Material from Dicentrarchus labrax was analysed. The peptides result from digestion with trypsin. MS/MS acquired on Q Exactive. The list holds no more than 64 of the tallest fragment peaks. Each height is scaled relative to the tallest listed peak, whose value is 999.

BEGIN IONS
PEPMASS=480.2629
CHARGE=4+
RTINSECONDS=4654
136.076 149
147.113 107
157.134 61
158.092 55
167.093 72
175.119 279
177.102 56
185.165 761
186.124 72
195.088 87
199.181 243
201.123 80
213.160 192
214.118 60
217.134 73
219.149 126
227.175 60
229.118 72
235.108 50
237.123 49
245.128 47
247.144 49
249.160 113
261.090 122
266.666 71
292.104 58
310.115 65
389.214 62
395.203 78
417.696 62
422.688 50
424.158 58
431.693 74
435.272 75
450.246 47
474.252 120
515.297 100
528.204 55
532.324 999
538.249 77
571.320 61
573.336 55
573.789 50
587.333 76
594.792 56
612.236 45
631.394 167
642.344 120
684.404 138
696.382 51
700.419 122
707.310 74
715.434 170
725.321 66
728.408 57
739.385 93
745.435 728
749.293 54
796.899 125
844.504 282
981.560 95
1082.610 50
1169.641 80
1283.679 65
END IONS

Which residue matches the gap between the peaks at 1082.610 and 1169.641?
Gap: 87.031 | Match: serine (S) | Residue mass: 87.032

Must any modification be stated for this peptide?
No, there is none to report.

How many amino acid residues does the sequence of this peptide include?
Length: 17 residues.

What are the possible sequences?
VLIDGHNSTHVNVPFLR
Reliability: secure, 99%

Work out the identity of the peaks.
532.324: y4, 185.165: a2, 745.435: y6, 844.504: y7, 175.119: y1, 199.181: internal LI-CO, 213.160: b2, 631.394: y5, 796.899: y14 2+, 474.252: y12 3+, 642.344: y11 2+, 515.297: y4-NH3, 981.560: y8, 739.385: y13 2+, 195.088: internal GH, 201.123: internal ID-CO, 1169.641: y10, 435.272: y3, 217.134: internal PF-CO, 186.124: internal VN-CO, 167.093: internal GH-CO, 229.118: internal ID, 266.666: y4 2+, 310.115: internal DGH, 1283.679: y11, 227.175: internal LI, 214.118: internal VN, 424.158: internal DGHN, 728.408: y6-NH3, 158.092: y1-NH3, 1082.610: y9, 245.128: internal PF, 450.246: internal HVNV